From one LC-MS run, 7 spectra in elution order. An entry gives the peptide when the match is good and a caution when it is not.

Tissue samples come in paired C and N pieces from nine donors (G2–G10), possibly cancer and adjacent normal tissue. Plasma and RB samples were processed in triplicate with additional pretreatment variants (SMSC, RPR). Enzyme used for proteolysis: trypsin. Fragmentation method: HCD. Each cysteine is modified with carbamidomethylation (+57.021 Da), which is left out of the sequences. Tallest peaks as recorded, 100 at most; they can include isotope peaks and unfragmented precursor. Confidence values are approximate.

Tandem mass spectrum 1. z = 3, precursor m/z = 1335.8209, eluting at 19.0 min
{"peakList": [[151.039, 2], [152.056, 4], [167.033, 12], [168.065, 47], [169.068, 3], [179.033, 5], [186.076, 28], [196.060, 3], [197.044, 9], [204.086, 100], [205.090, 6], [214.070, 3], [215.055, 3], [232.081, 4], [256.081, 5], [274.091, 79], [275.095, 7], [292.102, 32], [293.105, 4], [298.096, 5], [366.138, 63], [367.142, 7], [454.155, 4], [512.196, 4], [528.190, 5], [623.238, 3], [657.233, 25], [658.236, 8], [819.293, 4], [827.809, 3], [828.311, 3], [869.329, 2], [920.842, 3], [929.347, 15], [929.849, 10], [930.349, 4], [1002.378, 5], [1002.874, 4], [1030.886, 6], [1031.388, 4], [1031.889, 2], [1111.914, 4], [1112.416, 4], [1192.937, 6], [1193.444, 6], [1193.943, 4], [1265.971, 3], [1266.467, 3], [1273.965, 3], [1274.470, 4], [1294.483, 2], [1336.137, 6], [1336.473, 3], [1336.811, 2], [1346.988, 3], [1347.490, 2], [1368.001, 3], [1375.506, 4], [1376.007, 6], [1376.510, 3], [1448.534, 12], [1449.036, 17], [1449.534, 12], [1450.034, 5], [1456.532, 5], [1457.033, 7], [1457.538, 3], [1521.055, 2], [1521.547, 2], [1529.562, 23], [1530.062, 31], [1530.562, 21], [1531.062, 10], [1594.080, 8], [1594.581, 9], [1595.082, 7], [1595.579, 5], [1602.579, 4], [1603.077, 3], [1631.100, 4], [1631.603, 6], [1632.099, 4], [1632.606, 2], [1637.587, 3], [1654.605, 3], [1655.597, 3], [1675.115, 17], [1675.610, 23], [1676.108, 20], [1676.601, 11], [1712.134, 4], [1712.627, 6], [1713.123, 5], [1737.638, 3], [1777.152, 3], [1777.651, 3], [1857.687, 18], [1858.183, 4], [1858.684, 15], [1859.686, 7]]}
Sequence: CHEGN[+2350.8304]GTFECGACR [probable, 90%]
Precursor mass error: +0.6 ppm
Cleavages seen: 3 of 13
Peaks accounted for: 168.07 HexNAc-2H2O oxonium, 169.07 HexNAc-2H2O oxonium 13C, 186.08 HexNAc-H2O oxonium, 204.09 HexNAc oxonium, 205.09 HexNAc oxonium 13C, 214.07 b3++, 274.09 NeuAc-H2O oxonium, 275.10 NeuAc-H2O oxonium 13C, 292.10 NeuAc oxonium, 293.11 NeuAc oxonium 13C, 298.10 b2, 366.14 HexHexNAc oxonium, 367.14 HexHexNAc oxonium 13C, 512.20 HexHexNAcFuc oxonium, 528.19 Hex2HexNAc oxonium, 623.24 y5, 657.23 HexHexNAcNeuAc oxonium, 658.24 HexHexNAcNeuAc oxonium 13C, 827.81 Y0++, 828.31 Y0++ 13C, 929.35 Y1++, 929.85 Y1++ 13C, 930.35 Y1++ 13C2, 1002.38 Y1+Fuc++, 1002.87 Y1+Fuc++ 13C, 1030.89 Y2++, 1031.39 Y2++ 13C, 1031.89 Y2++ 13C2, 1111.91 Y3++, 1112.42 Y3++ 13C, 1192.94 Y4++, 1193.44 Y4++ 13C, 1193.94 Y4++ 13C2, 1273.97 Y5++, 1274.47 Y5++ 13C, 1654.61 Y0, 1655.60 Y0 13C, 1857.69 Y1, 1858.68 Y1 13C, 1859.69 Y1 13C2

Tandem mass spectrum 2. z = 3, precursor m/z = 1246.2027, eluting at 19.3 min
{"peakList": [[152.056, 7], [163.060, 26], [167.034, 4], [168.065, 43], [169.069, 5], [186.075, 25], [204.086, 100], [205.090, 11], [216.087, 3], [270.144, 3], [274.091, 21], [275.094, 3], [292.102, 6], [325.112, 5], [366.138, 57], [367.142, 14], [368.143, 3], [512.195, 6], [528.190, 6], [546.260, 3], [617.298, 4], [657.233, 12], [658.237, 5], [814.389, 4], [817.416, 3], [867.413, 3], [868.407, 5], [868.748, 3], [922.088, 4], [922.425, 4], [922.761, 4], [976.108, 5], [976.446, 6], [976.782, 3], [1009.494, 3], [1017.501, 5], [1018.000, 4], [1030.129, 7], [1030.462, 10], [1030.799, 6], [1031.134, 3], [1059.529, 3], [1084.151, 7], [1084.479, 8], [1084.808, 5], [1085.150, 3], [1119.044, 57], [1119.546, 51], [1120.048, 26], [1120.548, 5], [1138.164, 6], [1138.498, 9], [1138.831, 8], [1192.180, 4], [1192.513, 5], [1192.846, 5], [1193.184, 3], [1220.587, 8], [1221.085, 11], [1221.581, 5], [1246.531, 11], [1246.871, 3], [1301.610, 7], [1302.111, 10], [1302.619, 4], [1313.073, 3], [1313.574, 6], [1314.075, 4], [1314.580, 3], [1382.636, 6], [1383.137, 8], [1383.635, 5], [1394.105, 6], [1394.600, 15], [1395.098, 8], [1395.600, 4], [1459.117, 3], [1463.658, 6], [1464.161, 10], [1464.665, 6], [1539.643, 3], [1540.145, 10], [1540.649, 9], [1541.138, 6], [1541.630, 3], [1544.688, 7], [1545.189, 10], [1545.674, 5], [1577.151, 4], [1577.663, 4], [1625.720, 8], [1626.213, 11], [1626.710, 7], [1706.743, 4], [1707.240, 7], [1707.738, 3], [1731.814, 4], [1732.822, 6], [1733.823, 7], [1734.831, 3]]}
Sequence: ISSLQTTEKNDTVAGQGER plus an N-glycan near 1703 Da; its composition is open [probable, 90%]
Peaks accounted for: 168.07 HexNAc-2H2O oxonium, 169.07 HexNAc-2H2O oxonium 13C, 186.08 HexNAc-H2O oxonium, 204.09 HexNAc oxonium, 205.09 HexNAc oxonium 13C, 270.14 b3-H2O, 366.14 HexHexNAc oxonium, 367.14 HexHexNAc oxonium 13C, 368.14 HexHexNAc oxonium 13C2, 528.19 Hex2HexNAc oxonium, 546.26 y5, 617.30 y6, 817.42 y8, 922.09 Y4+++, 922.43 Y4+++ 13C, 922.76 Y4+++ 13C2, 976.11 Y5+++, 976.45 Y5+++ 13C, 976.78 Y5+++ 13C2, 1017.50 Y0++, 1018.00 Y0++ 13C, 1119.04 Y1++, 1119.55 Y1++ 13C, 1120.05 Y1++ 13C2, 1120.55 Y1++ 13C3, 1220.59 Y2++, 1221.09 Y2++ 13C, 1221.58 Y2++ 13C2, 1301.61 b12-NH3, 1302.62 b12-NH3 13C, 1382.64 Y4++, 1383.14 Y4++ 13C, 1383.64 Y4++ 13C2, 1463.66 Y5++, 1464.16 Y5++ 13C, 1464.67 Y5++ 13C2

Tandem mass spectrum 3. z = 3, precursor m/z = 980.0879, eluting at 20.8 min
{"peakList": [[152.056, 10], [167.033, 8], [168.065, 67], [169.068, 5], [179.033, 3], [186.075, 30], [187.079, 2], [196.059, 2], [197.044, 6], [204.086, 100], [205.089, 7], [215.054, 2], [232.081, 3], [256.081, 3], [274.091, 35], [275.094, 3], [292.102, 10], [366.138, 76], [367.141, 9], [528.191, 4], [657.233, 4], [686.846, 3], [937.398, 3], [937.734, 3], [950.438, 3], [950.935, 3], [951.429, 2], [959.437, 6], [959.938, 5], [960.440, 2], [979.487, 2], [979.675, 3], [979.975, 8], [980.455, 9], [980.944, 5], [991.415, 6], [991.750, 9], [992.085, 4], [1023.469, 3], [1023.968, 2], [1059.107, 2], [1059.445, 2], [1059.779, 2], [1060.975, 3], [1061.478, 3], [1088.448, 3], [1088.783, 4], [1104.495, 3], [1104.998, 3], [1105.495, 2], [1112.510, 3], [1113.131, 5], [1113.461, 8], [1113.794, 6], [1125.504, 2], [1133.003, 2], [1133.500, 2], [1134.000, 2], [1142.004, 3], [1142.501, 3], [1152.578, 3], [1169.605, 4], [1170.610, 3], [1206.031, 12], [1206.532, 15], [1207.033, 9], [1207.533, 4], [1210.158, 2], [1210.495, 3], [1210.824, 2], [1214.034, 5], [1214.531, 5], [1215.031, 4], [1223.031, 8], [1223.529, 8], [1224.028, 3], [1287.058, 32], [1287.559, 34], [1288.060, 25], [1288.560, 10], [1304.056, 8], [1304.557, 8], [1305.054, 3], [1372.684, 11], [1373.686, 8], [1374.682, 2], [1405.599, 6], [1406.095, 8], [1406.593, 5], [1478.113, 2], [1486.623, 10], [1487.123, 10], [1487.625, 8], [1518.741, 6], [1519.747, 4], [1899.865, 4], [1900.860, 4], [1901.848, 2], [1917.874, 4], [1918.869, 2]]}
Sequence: no confident match

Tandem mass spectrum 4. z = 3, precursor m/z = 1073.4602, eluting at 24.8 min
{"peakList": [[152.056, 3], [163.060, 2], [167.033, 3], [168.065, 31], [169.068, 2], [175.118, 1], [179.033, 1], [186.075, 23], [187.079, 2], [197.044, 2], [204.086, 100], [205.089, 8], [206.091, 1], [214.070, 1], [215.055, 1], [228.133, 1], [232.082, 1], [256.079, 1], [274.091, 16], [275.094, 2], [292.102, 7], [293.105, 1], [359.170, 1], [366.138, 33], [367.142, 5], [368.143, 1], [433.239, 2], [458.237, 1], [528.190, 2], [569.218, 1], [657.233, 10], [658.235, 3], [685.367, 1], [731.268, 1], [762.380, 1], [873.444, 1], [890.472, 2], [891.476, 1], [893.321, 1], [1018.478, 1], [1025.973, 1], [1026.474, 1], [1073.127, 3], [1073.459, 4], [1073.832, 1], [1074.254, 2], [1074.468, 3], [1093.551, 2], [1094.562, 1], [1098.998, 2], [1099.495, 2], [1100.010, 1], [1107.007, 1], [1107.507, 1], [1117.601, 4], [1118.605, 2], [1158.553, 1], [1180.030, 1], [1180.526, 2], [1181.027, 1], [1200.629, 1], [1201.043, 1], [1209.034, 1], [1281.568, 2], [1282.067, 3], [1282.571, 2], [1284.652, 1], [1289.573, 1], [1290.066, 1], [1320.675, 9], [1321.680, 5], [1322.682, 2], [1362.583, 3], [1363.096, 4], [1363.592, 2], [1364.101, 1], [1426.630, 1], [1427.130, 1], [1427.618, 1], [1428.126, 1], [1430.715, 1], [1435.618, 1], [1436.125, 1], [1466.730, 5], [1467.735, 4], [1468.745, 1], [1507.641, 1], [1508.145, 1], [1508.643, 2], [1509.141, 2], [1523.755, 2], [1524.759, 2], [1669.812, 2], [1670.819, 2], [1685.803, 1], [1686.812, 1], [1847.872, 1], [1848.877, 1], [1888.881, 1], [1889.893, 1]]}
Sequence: VQPFN[+2100.7615]VTQGK [probable, 90%]
Precursor mass error: +1.4 ppm
Cleavages seen: 2 of 9
Peaks accounted for: 168.07 HexNAc-2H2O oxonium, 169.07 HexNAc-2H2O oxonium 13C, 186.08 HexNAc-H2O oxonium, 187.08 HexNAc-H2O oxonium 13C, 204.09 HexNAc oxonium, 205.09 HexNAc oxonium 13C, 206.09 HexNAc oxonium 13C2, 228.13 b2, 274.09 NeuAc-H2O oxonium, 275.09 NeuAc-H2O oxonium 13C, 292.10 NeuAc oxonium, 293.11 NeuAc oxonium 13C, 359.17 int PFN, 366.14 HexHexNAc oxonium, 367.14 HexHexNAc oxonium 13C, 368.14 HexHexNAc oxonium 13C2, 433.24 y4, 458.24 int PFNV, 528.19 Hex2HexNAc oxonium, 657.23 HexHexNAcNeuAc oxonium, 658.24 HexHexNAcNeuAc oxonium 13C, 890.47 y8, 891.48 y8 13C, 1073.46 parent+++, 1117.60 Y0, 1118.61 Y0 13C, 1320.68 Y1, 1321.68 Y1 13C, 1322.68 Y1 13C2, 1466.73 Y1+Fuc, 1467.74 Y1+Fuc 13C, 1468.75 Y1+Fuc 13C2, 1523.76 Y2, 1524.76 Y2 13C, 1669.81 Y2+Fuc, 1670.82 Y2+Fuc 13C

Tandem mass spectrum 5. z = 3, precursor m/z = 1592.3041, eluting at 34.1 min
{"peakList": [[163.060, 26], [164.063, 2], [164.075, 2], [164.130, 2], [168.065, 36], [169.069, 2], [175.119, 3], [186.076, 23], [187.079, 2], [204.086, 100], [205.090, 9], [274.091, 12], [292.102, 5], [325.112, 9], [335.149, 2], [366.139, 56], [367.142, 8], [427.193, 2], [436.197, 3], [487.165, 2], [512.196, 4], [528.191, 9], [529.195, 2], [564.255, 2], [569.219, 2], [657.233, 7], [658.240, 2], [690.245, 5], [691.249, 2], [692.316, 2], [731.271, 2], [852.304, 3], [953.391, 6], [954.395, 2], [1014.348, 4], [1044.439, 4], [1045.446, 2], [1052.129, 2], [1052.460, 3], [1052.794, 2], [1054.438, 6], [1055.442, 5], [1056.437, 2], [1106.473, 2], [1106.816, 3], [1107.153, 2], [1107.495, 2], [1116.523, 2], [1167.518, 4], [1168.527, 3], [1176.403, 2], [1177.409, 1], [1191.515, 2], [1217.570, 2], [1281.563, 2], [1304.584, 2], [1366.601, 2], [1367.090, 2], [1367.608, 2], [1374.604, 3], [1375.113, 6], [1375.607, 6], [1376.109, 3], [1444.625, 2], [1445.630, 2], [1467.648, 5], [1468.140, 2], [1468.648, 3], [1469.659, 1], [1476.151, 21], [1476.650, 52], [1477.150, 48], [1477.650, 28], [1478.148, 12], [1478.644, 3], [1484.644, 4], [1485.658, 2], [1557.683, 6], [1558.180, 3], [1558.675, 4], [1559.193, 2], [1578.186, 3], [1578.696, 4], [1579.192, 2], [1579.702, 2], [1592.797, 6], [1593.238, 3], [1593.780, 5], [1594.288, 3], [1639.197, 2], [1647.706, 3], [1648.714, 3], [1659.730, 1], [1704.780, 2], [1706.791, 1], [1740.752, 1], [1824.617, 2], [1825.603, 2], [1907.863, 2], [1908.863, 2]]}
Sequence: DVGSCPNSQVFLYNLTTCQQTCR plus an N-glycan near 2027 Da; its composition is open [probable, 90%]
Peaks accounted for: 168.07 HexNAc-2H2O oxonium, 169.07 HexNAc-2H2O oxonium 13C, 175.12 y1, 186.08 HexNAc-H2O oxonium, 187.08 HexNAc-H2O oxonium 13C, 204.09 HexNAc oxonium, 205.09 HexNAc oxonium 13C, 335.15 y2, 366.14 HexHexNAc oxonium, 367.14 HexHexNAc oxonium 13C, 427.19 int PNSQ, 436.20 y3, 528.19 Hex2HexNAc oxonium, 529.20 Hex2HexNAc oxonium 13C, 564.26 y4, 692.32 y5, 953.39 y7, 954.40 y7 13C, 1044.44 b10, 1045.45 b10 13C, 1052.13 Y2+++, 1052.46 Y2+++ 13C, 1052.79 Y2+++ 13C2, 1054.44 y8, 1055.44 y8 13C, 1056.44 y8 13C2, 1167.52 y9, 1168.53 y9 13C, 1191.52 b11, 1281.56 y10, 1304.58 b12, 1374.60 Y0++, 1375.11 Y0++ 13C, 1375.61 Y0++ 13C2, 1376.11 Y0++ 13C3, 1444.63 y11, 1445.63 y11 13C, 1467.65 b13, 1468.65 b13 13C, 1469.66 b13 13C2, 1476.15 Y1++, 1476.65 Y1++ 13C, 1477.15 Y1++ 13C2, 1477.65 Y1++ 13C3, 1704.78 y13

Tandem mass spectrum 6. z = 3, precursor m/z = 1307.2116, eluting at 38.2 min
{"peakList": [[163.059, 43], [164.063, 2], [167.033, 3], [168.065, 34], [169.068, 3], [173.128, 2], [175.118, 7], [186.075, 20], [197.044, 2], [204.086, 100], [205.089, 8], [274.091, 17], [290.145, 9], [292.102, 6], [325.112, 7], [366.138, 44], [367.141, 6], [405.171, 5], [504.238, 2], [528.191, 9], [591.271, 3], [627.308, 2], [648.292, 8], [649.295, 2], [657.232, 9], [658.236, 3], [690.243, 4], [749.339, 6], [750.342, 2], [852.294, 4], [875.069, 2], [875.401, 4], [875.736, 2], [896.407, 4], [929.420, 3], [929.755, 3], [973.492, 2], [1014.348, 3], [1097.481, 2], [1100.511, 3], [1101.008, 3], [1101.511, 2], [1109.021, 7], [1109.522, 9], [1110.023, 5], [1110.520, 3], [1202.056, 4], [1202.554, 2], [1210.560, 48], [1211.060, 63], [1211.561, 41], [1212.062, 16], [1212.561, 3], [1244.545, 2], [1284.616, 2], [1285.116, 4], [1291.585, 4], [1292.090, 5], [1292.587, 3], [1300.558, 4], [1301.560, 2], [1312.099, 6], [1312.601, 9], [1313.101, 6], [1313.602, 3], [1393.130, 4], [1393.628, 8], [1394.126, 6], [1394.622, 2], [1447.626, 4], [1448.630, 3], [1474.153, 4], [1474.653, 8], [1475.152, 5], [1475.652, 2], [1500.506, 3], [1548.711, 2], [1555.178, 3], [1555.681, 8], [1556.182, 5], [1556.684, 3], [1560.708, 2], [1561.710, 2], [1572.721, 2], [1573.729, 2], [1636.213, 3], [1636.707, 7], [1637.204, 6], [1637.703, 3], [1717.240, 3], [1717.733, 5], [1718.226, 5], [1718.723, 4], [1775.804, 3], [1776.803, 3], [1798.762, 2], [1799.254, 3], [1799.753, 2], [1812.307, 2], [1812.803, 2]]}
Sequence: SLGSGGSVSQLFSNFTGSVDDR, glycosylated (about 1703 Da of glycan, composition uncertain) [probable, 90%]
Peaks accounted for: 168.07 HexNAc-2H2O oxonium, 169.07 HexNAc-2H2O oxonium 13C, 173.13 a2, 175.12 y1, 186.08 HexNAc-H2O oxonium, 204.09 HexNAc oxonium, 205.09 HexNAc oxonium 13C, 290.15 y2, 366.14 HexHexNAc oxonium, 367.14 HexHexNAc oxonium 13C, 405.17 y3, 504.24 y4, 528.19 Hex2HexNAc oxonium, 591.27 y5, 627.31 b8-H2O, 648.29 y6, 649.30 y6 13C, 749.34 y7, 750.34 y7 13C, 875.07 Y2+++, 875.40 Y2+++ 13C, 875.74 Y2+++ 13C2, 896.41 y8, 973.49 b11, 1097.48 y10, 1109.02 Y0++, 1109.52 Y0++ 13C, 1110.02 Y0++ 13C2, 1110.52 Y0++ 13C3, 1210.56 Y1++, 1211.06 Y1++ 13C, 1211.56 Y1++ 13C2, 1212.06 Y1++ 13C3, 1244.55 y11, 1312.10 Y2++, 1312.60 Y2++ 13C, 1313.10 Y2++ 13C2, 1313.60 Y2++ 13C3, 1393.13 Y3++, 1393.63 Y3++ 13C, 1394.13 Y3++ 13C2, 1394.62 Y3++ 13C3, 1474.15 Y4++, 1474.65 Y4++ 13C, 1475.15 Y4++ 13C2, 1475.65 Y4++ 13C3, 1555.18 Y5++, 1555.68 Y5++ 13C, 1556.18 Y5++ 13C2, 1556.68 Y5++ 13C3, 1572.72 y14, 1573.73 y14 13C

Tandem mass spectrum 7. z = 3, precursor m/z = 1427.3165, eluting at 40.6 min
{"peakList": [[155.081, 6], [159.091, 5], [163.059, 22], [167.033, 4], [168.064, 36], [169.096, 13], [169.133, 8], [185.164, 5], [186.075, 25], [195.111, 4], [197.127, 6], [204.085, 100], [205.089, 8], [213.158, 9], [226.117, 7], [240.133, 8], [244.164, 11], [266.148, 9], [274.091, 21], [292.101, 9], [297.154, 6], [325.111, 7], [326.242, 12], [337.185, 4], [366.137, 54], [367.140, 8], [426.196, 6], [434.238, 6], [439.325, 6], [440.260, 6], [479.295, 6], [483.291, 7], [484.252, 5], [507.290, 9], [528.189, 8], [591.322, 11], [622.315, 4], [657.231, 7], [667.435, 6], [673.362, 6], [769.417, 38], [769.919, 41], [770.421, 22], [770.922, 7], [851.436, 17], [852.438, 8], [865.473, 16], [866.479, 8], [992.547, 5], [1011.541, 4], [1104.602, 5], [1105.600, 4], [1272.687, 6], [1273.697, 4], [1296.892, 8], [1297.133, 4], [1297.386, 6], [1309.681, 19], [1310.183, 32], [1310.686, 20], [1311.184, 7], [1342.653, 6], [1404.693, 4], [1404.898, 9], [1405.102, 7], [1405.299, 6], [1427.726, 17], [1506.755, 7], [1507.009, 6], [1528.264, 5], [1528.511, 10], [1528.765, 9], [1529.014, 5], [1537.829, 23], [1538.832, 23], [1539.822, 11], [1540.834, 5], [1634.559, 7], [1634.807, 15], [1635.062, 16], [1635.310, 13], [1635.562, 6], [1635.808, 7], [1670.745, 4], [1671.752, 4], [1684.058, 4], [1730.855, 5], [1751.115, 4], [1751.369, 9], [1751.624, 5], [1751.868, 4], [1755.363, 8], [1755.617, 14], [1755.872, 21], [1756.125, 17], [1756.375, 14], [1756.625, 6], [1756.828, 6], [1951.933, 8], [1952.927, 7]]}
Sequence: none found